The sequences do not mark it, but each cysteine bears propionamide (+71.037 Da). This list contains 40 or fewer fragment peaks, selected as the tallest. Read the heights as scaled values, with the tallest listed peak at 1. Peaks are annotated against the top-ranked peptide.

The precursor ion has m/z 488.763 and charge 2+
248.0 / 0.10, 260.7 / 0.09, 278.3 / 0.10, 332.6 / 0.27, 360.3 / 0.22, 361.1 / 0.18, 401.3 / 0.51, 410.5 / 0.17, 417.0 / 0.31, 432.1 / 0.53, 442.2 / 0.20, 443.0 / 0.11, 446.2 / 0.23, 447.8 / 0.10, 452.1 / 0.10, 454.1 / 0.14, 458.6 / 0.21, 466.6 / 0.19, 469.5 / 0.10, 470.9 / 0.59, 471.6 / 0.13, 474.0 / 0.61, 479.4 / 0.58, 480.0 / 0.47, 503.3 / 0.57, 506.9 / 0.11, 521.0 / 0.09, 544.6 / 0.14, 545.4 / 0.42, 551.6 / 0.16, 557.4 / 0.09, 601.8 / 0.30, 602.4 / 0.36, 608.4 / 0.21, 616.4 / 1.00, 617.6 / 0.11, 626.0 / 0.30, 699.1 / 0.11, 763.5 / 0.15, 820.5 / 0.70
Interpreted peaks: 432.1 (y5); 503.3 (y6 +A); 616.4 (y7 +L); 763.5 (y8 +F); 820.5 (y9 +G); 545.4 (b6); 602.4 (b7 +G); 480.0 (precursor-H2O^2); 617.6 (y7 M+1)
Candidate sequences:
1. GVGFLAGNGGK (very high)
Elemental formula: C43H69N13O13 | Monoisotopic mass: 975.5138 Da | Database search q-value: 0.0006 | Protein: Iron-containing alcohol dehydrogenase (Defa_02480, A0ABQ0E565) | Position in protein: 116-126 | Measured neutral mass: 975.511 Da

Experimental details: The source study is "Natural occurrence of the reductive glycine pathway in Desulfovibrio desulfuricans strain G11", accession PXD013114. Sample from Desulfovibrio falkowii. The peptides come from proteins digested with trypsin. Which instrument and fragmentation? LTQ Orbitrap and CID. Fragment m/z values are accurate only to about 0.5.